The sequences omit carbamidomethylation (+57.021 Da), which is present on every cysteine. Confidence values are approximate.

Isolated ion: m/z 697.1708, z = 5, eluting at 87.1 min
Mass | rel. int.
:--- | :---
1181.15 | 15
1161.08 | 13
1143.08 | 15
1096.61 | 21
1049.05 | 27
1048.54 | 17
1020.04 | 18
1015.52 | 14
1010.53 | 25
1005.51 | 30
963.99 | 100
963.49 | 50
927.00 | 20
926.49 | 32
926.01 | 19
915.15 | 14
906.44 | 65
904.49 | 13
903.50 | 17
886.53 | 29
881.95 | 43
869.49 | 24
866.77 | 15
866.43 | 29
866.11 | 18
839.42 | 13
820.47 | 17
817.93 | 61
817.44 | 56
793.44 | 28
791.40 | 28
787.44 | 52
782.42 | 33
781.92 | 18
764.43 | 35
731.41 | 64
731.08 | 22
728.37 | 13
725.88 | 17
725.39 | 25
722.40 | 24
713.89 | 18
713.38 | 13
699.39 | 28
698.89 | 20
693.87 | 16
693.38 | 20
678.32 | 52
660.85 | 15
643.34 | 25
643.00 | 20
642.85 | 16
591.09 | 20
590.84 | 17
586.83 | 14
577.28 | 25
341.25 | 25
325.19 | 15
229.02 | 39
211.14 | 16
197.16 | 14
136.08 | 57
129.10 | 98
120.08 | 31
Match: unassigned
Observed mass: 3480.818 Da

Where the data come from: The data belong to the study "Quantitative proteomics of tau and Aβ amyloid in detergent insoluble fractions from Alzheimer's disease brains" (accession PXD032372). The sample under study is from Homo sapiens. Sample conditions: material: frontal cortex; clinical group: Alzheimer's disease. Digestion: Lys-N. Instrument: Orbitrap Eclipse (fragmentation by HCD).